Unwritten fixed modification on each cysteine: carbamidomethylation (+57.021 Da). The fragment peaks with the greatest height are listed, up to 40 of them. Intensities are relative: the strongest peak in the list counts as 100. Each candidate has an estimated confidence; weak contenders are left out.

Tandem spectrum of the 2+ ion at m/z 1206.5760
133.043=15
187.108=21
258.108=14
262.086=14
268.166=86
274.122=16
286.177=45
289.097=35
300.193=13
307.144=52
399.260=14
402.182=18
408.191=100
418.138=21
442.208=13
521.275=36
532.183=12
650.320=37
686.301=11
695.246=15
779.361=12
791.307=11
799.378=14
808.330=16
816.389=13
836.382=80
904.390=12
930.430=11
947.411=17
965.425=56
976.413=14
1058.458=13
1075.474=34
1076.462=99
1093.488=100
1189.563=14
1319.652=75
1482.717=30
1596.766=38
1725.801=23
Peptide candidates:
1) VSVLCQENYLIQEGEEITCK, near certain, 99%
Modified residues: only the fixed ones
Formula: C102H166N26O37S2
Monoisotopic mass: 2411.1349 Da
Precursor error: +1.1 ppm
Explained intensity: 74%
Backbone bonds with an ion: 13 of 19
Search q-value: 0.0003
Source protein: Complement factor H (CFH, P08603)
Location: 835-854
Protein's organism: Homo sapiens
Observed mass: 2411.137 Da
Peak assignments: [(133.043, "imm. C(cam)"), (187.108, "b(2)"), (258.108, "internal QE"), (262.086, "internal TC"), (268.166, "b(3)-H2O"), (274.122, "internal LC"), (286.177, "b(3)"), (289.097, "internal CQ"), (300.193, "internal SVL"), (307.144, "y(2)"), (399.260, "b(4)"), (402.182, "internal LCQ"), (408.191, "y(3)"), (418.138, "internal CQE"), (521.275, "y(4)"), (532.183, "internal CQEN"), (650.320, "y(5)"), (779.361, "y(6)"), (816.389, "b(7)"), (836.382, "y(7)"), (930.430, "b(8)"), (947.411, "y(8)-H2O"), (965.425, "y(8)"), (1076.462, "b(9)-NH3"), (1189.563, "b(10)-NH3"), (1482.717, "y(12)"), (1596.766, "y(13)"), (1725.801, "y(14)")]

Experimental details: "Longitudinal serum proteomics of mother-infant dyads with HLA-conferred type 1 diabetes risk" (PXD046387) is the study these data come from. The sample was sourced from Homo sapiens. Serum proteomes were profiled longitudinally in mother-infant dyads with HLA-conferred type 1 diabetes susceptibility, where infants were weaned to extensively hydrolyzed or regular infant formula. Maternal samples were taken in pregnancy, at delivery and postpartum, and infant samples from cord blood onward, to study feeding effects, dyad correlations and perinatal and age-related changes. Peptides were generated by digestion with trypsin. MS instrument: Q Exactive HF | fragmentation: HCD.